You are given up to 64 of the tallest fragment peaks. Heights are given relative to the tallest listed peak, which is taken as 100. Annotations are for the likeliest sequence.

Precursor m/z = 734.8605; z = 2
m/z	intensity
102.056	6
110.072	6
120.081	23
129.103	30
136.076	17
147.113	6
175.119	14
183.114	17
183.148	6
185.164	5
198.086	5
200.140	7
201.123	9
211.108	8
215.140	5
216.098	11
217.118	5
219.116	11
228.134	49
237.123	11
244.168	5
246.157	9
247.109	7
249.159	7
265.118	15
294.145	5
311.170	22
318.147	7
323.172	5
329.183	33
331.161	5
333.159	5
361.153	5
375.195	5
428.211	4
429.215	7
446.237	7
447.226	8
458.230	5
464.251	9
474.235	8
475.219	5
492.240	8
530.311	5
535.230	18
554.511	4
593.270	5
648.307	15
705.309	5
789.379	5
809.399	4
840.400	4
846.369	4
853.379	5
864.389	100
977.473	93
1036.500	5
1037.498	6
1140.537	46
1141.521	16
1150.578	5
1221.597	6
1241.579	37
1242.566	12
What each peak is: 175.12 is y_1 | 246.16 is y_2 | 375.20 is y_3 | 535.23 is y_4 | 864.39 is y_7 | 977.47 is y_8 | 1140.54 is y_9 | 1241.58 is y_10 | 228.13 is b_2 | 329.18 is b_3 | 211.11 is b_2-NH3 | 311.17 is b_3-H2O | 474.24 is b_4-H2O | 475.22 is b_4-NH3 | 200.14 is a_2 | 183.11 is internal SL-H2O | 198.09 is internal NT-H2O | 201.12 is internal SL | 216.10 is internal NT | 237.12 is internal TY-CO | 247.11 is internal TY-H2O | 265.12 is internal TY | 361.15 is internal SLC(cam) | 102.06 is imm(E) | 136.08 is imm(Y)
Match: LNTYIESLC(cam)EAR
P(correct): 99%
Alternatives: n/a
Elemental formula: C62H101N17O22S; Precursor error: +2.5 ppm; Explained intensity: 66%; Backbone bonds with an ion: 8 of 11; From protein: Phosphate acetyltransferase (pta, B0M9X1); Protein positions: 75-86

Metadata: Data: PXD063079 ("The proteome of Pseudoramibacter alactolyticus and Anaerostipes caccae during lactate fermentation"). Organisms in this study: Anaerostipes caccae and Pseudoramibacter alactolyticus. Experimental condition: material: cells; time: mid-exponential phase. The digestion used trypsin. The peptide ions were fragmented by HCD; the mass spectrometer was Q Exactive.